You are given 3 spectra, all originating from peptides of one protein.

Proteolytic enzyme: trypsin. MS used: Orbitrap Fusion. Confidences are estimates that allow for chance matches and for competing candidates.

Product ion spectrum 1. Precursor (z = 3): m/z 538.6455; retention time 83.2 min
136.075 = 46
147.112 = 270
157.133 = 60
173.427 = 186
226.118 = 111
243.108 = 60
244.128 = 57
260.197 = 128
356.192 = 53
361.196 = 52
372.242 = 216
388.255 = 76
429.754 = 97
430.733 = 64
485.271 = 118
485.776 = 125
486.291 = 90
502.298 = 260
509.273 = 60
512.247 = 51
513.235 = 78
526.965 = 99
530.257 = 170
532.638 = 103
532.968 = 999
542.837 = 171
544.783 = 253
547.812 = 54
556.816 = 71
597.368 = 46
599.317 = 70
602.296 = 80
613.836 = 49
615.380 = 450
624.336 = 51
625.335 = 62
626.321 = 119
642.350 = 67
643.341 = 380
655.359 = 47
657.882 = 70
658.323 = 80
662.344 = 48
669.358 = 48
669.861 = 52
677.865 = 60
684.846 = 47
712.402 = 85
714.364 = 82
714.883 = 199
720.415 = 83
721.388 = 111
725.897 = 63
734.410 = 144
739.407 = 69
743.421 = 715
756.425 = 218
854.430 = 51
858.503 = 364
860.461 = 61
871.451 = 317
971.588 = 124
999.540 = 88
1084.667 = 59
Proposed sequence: KGNTELLDKINGALK
Conf.: firm, 99%
Interpreted peaks:
147.112,y1
260.197,y2
388.255,y4
502.298,y5
615.380,y6
372.242,y7^2
858.503,y8
429.754,y8^2
971.588,y9
486.291,y9^2
1084.667,y10
542.837,y10^2
657.882,y12^2
743.421,y14^2
530.257,b5
643.341,b6
756.425,b7
871.451,b8
999.540,b9
556.816,b10^2
613.836,b11^2
642.350,b12^2
677.865,b13^2
734.410,b14^2
485.271,y5-17
512.247,b5-18
513.235,b5-17
625.335,b6-18
626.321,b6-17
739.407,b7-17
854.430,b8-17
547.812,b10-18^2
669.358,b13-17^2
725.897,b14-17^2
532.638,precursor-18^3
532.968,precursor-17^3
243.108,NGA internal
244.128,DK internal
356.192,INGA internal
669.861,b13-17^2 13C

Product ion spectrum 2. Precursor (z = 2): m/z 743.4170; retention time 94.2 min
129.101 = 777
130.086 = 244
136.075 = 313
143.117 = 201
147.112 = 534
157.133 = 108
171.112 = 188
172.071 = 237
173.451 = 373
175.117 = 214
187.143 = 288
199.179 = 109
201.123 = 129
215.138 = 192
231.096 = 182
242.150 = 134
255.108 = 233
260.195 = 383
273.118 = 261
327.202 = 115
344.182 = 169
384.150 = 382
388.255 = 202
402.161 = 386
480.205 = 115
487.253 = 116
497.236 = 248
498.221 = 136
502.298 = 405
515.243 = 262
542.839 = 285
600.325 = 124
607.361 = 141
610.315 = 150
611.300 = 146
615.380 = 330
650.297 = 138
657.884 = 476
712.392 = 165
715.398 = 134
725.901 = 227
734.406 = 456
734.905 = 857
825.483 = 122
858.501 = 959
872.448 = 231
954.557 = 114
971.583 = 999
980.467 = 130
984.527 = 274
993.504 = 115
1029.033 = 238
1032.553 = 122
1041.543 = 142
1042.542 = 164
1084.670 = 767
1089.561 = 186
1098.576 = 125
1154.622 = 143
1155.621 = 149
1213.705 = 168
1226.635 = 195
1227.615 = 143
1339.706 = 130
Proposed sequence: GNTELLDKINGALK
Conf.: firm, 99%
Interpreted peaks:
147.112,y1
260.195,y2
388.255,y4
502.298,y5
615.380,y6
858.501,y8
971.583,y9
1084.670,y10
542.839,y10^2
1213.705,y11
607.361,y11^2
657.884,y12^2
172.071,b2
273.118,b3
402.161,b4
515.243,b5
984.527,b9
1098.576,b10
1226.635,b12
1339.706,b13
129.101,y1-18
130.086,y1-17
954.557,y9-17
255.108,b3-18
384.150,b4-18
497.236,b5-18
498.221,b5-17
610.315,b6-18
611.300,b6-17
487.253,a5
734.406,precursor-18^2
734.905,precursor-17^2
231.096,TE internal
242.150,GAL internal
344.182,TEL internal

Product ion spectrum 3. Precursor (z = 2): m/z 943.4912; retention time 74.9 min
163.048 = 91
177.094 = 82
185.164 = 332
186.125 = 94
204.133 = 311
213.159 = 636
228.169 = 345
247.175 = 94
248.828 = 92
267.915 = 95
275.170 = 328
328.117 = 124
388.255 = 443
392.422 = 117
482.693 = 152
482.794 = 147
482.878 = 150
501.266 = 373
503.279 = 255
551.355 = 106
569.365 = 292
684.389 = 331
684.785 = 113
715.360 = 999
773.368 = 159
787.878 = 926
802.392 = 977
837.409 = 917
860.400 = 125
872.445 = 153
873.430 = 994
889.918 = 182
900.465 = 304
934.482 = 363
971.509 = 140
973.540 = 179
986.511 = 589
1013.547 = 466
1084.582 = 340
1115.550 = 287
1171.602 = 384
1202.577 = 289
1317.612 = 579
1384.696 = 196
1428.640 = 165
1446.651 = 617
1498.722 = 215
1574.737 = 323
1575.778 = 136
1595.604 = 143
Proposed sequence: VIVKEDSEIASPDDLAGK
Conf.: firm, 99%
Interpreted peaks:
204.133,y2
275.170,y3
388.255,y4
503.279,y5
715.360,y7
802.392,y8
873.430,y9
986.511,y10
1115.550,y11
1202.577,y12
1317.612,y13
1446.651,y14
1574.737,y15
787.878,y15^2
837.409,y16^2
213.159,b2
569.365,b5
684.389,b6
900.465,b8
1013.547,b9
1084.582,b10
1171.602,b11
1498.722,b14
1428.640,y14-18
551.355,b5-18
185.164,a2
934.482,precursor-18^2
228.169,VK internal

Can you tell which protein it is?
Polar amino acid transport system substrate-binding protein (ABID13_003438, A0A3E2VPV0, Enterocloster citroniae).

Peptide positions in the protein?
VIVKEDSEIASPDDLAGK (154-171), KGNTELLDKINGALK (251-265), GNTELLDKINGALK (252-265).

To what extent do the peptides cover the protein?
Coverage 12% (33/284 residues).